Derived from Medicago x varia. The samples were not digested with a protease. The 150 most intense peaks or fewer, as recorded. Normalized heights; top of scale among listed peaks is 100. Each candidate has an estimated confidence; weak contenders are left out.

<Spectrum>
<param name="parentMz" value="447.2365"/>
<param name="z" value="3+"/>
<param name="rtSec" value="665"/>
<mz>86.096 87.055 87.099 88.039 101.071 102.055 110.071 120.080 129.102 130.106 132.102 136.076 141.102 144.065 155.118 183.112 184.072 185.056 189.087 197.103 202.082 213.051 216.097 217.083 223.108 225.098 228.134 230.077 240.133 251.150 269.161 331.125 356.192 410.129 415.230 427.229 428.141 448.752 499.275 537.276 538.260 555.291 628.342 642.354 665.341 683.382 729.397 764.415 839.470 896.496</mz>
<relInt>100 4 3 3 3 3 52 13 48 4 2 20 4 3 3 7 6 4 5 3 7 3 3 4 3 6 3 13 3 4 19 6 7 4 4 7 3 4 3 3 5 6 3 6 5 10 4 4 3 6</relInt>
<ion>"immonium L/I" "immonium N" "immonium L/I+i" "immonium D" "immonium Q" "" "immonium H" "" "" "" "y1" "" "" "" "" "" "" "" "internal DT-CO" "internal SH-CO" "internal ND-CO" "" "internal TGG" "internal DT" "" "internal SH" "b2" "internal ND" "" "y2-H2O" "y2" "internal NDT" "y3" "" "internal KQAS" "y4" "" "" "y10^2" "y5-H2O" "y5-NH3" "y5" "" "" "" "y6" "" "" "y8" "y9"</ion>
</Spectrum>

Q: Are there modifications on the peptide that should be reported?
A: No, none.

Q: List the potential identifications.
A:
- INDTGGVKQASHL - 0.99

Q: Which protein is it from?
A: Glyceraldehyde-3-phosphate dehydrogenase (GAPDH, C8CGU0, Medicago sativa), residues 101 to 113; it is shared, with other genes numbering 1.

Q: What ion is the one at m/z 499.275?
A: For m/z 499.275, the assignment is y10^2: the last 10 residues (TGGVKQASHL), charge 2+.